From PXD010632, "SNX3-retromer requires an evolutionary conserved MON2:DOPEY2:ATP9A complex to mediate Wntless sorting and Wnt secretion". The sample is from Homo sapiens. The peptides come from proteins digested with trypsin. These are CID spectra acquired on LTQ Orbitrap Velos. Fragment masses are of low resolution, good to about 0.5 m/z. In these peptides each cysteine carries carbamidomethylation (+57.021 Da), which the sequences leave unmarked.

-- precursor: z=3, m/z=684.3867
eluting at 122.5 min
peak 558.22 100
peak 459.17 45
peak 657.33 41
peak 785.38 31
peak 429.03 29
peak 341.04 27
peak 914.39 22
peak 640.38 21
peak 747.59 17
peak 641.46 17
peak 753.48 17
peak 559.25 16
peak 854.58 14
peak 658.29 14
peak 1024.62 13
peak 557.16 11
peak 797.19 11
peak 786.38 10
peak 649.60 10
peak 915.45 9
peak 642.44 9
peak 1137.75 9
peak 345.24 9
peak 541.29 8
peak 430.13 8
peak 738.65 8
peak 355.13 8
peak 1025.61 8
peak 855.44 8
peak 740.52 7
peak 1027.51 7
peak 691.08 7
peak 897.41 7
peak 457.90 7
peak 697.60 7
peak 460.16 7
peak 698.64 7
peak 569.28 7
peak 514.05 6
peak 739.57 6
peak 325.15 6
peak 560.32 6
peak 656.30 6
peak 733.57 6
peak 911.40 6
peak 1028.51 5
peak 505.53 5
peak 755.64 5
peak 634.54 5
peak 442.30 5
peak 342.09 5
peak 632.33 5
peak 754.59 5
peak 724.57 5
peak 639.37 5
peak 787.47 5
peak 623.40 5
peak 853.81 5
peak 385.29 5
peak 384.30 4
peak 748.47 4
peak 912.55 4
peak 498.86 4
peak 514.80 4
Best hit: YK[+8.0142]QIVLTGILEQVVNCR[+10.0083]
Est. probability: 99%
Formula: C78[13C]12H153N19[15N]6O26S
Calculated mass: 2050.1364 Da
Precursor error: +0.9 ppm
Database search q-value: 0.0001
Source protein: Vacuolar protein sorting-associated protein 35 (VPS35, Q96QK1)
Observed mass: 2050.138 Da
Order taken from the database: Y1-I4, G8-I9, C16-R17
Peak assignments:
345.24  y2
459.17  y3
460.16  y3 13C
541.29  b4
558.22  y4
559.25  y4 13C
623.40  b5-NH3
639.37  y5-H2O
640.38  b5
657.33  y5
658.29  y5 13C
747.59  b13++
753.48  b6
754.59  b6 13C
785.38  y6
786.38  y6 13C
797.19  b14++
854.58  b7
855.44  b7 13C
897.41  y7-NH3
914.39  y7
915.45  y7 13C
1024.62  b9
1025.61  b9 13C
1027.51  y8
1028.51  y8 13C
1137.75  b10